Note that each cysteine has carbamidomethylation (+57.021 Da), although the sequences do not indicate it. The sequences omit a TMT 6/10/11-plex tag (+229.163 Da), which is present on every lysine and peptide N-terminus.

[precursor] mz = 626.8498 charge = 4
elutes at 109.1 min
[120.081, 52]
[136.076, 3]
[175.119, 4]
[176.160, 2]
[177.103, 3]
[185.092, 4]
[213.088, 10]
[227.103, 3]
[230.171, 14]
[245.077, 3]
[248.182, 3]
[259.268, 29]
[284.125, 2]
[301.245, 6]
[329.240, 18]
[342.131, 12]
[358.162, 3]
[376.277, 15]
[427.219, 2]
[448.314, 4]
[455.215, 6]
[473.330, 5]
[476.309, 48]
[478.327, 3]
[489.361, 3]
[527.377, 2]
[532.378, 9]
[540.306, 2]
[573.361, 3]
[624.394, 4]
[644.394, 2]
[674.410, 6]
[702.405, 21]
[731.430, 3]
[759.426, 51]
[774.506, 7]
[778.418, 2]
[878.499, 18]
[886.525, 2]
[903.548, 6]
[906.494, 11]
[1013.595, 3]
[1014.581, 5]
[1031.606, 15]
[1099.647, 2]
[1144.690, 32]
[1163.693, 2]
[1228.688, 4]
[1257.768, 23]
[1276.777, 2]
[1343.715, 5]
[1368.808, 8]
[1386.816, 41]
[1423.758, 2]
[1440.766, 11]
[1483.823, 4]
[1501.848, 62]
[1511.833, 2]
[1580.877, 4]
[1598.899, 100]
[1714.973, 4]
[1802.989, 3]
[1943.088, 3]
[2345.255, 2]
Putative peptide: VFPEGFPDELLQELEKR, 99%
PTMs: only the fixed ones
Chemical formula: C110[13C]8H184N24[15N]2O33
Calculated monoisotopic mass: 2503.3728 Da
Explained intensity: 84%
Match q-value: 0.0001
Protein's organism: Bacillus subtilis
Measured neutral mass: 2503.370 Da
Fragment assignments: y1 175.12; y2 532.38; y4 774.51; y5 903.55; y6 1031.61; y7 1144.69; y8 1257.77; y9 1386.82; y10 1501.85; y11 1598.90; y13 1802.99; b1 329.24; b2 476.31; b3 573.36; b4 702.41; b5 759.43; b6 906.49; y3-17 644.39; y5-17 886.53; y6-18 1013.60; y6-17 1014.58; y9-18 1368.81; y10-18 1483.82; y11-18 1580.88; a1 301.25; a2 448.31; a4 674.41; a5 731.43; a6 878.50; PD-28 internal 185.09; PD internal 213.09; PE internal 227.10; DE internal 245.08; PEG internal 284.13; PDE internal 342.13; DEL internal 358.16; PDEL internal 455.22; Imm-F 120.08; cleaved tag 230.17

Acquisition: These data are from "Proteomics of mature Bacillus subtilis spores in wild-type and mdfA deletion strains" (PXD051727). The sample under study is from Bacillus subtilis PY79. Experimental condition: strain: PY79; material: mature spores; extract: high pH reversed-phase peptide fraction; fraction: 4. The enzyme used for digestion was trypsin. Note that the instrument was Orbitrap Fusion.